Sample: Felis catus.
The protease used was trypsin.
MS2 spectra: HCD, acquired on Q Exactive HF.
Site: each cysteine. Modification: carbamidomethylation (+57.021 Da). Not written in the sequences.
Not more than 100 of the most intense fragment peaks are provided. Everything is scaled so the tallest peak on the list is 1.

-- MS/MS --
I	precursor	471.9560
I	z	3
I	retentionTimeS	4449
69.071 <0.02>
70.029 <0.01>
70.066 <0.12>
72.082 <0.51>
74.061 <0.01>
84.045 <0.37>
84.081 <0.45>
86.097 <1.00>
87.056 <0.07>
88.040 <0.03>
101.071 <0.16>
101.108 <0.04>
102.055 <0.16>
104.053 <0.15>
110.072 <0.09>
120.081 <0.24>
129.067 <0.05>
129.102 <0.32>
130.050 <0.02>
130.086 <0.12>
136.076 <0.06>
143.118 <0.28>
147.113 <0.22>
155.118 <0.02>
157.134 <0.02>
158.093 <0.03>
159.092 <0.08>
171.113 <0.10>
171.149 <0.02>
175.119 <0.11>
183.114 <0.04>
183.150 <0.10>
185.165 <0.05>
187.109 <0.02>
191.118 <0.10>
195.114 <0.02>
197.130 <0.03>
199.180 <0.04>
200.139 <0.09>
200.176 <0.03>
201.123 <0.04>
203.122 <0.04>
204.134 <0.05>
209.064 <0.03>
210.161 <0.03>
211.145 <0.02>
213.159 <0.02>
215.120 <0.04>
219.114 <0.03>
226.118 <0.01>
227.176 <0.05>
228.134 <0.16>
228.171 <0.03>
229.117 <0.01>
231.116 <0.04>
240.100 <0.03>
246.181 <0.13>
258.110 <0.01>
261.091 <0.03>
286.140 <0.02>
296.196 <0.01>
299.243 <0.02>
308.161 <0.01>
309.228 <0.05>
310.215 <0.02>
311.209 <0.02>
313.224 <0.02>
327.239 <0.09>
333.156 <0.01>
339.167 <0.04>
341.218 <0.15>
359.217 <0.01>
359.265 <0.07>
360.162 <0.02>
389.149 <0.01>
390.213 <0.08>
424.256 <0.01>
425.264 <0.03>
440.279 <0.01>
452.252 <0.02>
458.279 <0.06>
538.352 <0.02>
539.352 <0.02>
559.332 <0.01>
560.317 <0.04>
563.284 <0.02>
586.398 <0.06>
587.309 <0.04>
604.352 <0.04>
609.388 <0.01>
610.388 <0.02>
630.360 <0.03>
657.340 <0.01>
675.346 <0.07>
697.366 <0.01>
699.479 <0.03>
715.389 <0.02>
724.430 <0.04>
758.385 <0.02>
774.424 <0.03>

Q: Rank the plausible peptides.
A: KVVMEQLNLLVK
Match probability: 99%

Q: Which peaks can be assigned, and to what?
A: y1 +K (147.113), y1 2+ (74.061), y2 +V (246.181), y3 +L (359.265), y5 +NL (586.398), y6 +L (699.479), b2 +KV (228.171), b3 +V (327.239), b4 +M (458.279), y1-H2O (129.102), y1-NH3 (130.086), b2-H2O (210.161), b2-NH3 (211.145), b3-H2O (309.228), b3-NH3 (310.215), b3-H2O 2+ (155.118), b6-H2O (697.366), a1 (101.108), a2 (200.176), a3 (299.243), internal LNL (341.218), internal VME (360.162), internal MEQ (389.149), imm(V) (72.082), imm(E-H2O) (84.045), imm(K-NH3) (84.081), imm(L/I) (86.097), imm(N) (87.056), imm(Q) (101.071), imm(E) (102.055), imm(M) (104.053)

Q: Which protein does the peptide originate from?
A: Mannose-6-phosphate isomerase (MPI, A0ABI8A0S1), residues 207 to 218.

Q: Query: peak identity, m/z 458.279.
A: The signal at m/z 458.279 corresponds to b4, namely the first 4 residues (KVVM), charge 1+.